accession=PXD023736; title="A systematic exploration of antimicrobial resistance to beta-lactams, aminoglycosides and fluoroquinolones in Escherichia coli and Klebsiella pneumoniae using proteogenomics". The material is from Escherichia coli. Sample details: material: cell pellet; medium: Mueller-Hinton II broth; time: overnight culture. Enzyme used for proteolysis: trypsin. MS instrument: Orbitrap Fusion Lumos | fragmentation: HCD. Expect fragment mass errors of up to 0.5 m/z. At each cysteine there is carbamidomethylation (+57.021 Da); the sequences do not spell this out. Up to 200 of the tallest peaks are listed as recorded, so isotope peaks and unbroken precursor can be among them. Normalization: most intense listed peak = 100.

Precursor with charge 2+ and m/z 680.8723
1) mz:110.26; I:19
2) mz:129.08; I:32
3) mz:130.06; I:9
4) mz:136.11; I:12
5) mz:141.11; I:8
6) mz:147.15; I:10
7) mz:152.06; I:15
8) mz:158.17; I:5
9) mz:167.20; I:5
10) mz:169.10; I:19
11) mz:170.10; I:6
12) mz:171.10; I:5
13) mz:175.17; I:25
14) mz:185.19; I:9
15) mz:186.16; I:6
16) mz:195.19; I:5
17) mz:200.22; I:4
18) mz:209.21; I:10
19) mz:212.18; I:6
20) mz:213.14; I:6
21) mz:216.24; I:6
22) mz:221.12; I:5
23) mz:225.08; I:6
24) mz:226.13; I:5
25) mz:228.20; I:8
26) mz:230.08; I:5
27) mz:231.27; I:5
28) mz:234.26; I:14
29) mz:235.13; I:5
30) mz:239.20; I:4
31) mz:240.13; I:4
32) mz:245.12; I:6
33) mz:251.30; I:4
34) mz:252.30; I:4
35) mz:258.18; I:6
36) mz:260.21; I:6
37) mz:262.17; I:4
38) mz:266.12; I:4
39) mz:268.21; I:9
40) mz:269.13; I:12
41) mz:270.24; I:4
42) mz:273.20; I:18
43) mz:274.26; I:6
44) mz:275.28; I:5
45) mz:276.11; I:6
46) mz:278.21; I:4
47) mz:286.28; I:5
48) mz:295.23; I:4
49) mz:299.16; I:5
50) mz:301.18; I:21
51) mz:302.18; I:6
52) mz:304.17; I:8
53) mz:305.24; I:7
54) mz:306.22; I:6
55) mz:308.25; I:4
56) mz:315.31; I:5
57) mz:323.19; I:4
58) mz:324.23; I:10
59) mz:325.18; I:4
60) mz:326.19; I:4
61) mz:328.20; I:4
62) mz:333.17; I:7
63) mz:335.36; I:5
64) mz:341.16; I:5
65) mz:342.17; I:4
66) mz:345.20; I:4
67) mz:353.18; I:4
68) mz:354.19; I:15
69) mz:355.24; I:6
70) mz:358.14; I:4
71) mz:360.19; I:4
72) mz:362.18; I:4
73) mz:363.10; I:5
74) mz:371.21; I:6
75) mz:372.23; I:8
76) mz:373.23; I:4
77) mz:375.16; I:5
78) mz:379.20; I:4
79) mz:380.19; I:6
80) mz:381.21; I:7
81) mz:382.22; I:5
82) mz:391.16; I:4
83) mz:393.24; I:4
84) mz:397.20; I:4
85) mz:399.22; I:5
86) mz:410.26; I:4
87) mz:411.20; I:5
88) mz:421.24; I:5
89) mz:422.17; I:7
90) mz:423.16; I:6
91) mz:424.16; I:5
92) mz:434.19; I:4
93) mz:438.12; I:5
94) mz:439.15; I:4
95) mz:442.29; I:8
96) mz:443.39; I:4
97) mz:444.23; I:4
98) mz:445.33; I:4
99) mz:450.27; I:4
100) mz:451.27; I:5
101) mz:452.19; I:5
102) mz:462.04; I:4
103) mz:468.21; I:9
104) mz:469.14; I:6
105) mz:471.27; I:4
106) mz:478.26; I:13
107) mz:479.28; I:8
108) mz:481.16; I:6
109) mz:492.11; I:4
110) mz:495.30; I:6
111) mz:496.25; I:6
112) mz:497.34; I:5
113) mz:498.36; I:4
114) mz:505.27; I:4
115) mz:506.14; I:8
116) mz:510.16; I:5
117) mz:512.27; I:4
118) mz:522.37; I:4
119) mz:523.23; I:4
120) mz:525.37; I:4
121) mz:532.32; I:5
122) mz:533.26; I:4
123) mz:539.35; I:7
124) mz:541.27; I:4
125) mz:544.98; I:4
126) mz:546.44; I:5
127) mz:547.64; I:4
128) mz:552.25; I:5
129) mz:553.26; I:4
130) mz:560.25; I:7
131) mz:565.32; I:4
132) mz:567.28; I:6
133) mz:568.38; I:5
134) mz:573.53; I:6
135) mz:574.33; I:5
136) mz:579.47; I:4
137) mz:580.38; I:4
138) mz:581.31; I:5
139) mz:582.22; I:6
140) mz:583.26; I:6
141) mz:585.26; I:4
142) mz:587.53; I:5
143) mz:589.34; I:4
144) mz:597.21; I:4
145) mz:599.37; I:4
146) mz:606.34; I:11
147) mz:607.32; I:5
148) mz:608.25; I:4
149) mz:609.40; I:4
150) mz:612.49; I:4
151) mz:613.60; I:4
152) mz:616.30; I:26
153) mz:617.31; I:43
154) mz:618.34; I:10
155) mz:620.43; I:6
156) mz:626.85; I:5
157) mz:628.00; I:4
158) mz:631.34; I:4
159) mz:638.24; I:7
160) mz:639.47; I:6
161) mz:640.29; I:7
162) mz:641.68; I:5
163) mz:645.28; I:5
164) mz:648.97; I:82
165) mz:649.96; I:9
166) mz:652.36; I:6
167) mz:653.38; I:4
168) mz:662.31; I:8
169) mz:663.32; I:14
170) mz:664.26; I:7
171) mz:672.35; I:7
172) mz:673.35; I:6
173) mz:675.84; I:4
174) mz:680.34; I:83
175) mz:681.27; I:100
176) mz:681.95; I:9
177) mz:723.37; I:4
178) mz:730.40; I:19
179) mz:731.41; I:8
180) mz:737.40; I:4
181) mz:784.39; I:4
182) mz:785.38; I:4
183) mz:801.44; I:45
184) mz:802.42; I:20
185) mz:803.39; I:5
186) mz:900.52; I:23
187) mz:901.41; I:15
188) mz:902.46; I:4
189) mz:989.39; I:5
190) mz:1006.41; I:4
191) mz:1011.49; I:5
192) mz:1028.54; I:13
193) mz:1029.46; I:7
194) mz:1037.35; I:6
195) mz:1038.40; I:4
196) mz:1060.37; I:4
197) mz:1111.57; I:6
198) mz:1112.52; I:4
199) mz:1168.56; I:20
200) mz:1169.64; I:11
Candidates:
1) KGM[Oxidation]QVALGTNAVR: 99%
Modifications: oxidation on M3 | Molecular formula: C56H101N19O18S | Theoretical neutral mass: 1359.7293 Da | Error: +0.6 ppm | Intensity explained: 18% | Cleavages seen: 7 of 12 | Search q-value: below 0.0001 | Neutral mass: 1359.730 Da | Residues the ladder does not order: K1-M3, G8-N10, A11-V12
Ion assignments:
- b2-NH3, 169.10
- y1, 175.17
- y3-NH3, 328.20
- b3, 333.17
- y3, 345.20
- a5, 532.32
- y6, 617.31
- y6 isotope, 618.34
- b6, 631.34
- y7, 730.40
- y7 isotope, 731.41
- y8, 801.44
- y8 isotope, 802.42
- y9, 900.52
- y9 isotope, 901.41
- y10, 1028.54
- y10 isotope, 1029.46
- b12-H2O, 1168.56
- b12-H2O isotope, 1169.64